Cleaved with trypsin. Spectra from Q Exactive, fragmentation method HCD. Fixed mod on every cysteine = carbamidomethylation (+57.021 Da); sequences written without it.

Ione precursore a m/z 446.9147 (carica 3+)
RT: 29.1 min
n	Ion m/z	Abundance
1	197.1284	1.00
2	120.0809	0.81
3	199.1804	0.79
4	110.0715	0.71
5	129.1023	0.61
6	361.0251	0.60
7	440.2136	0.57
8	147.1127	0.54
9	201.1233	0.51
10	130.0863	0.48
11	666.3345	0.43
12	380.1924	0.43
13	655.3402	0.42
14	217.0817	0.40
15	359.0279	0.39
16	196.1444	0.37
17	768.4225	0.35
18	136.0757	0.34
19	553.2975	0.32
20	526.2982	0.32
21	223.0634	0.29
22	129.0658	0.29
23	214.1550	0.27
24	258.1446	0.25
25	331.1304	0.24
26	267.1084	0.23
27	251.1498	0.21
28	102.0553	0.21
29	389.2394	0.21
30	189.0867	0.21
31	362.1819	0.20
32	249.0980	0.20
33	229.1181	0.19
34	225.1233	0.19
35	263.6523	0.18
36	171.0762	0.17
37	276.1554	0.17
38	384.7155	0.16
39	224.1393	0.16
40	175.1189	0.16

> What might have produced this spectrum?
{"QLTDLLEHIEK": "confident, 99%"}

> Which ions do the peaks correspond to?
Imm-H = 110.07, y1-H2O+ = 129.10, b4-H2O+ = 440.21, y1+ = 147.11, y1-NH3+ = 130.09, int LEH = 380.19, y5+ = 655.34, y6+ = 768.42, b5-H2O+ = 553.30, y4+ = 526.30, a2+ = 214.16, y2-H2O+ = 258.14, Imm-E = 102.06, y3+ = 389.24, int LEH-H2O = 362.18, b2-NH3+ = 225.12, y4++ = 263.65, y2+ = 276.16, y6++ = 384.72, b2-H2O+ = 224.14

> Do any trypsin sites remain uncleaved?
No, none.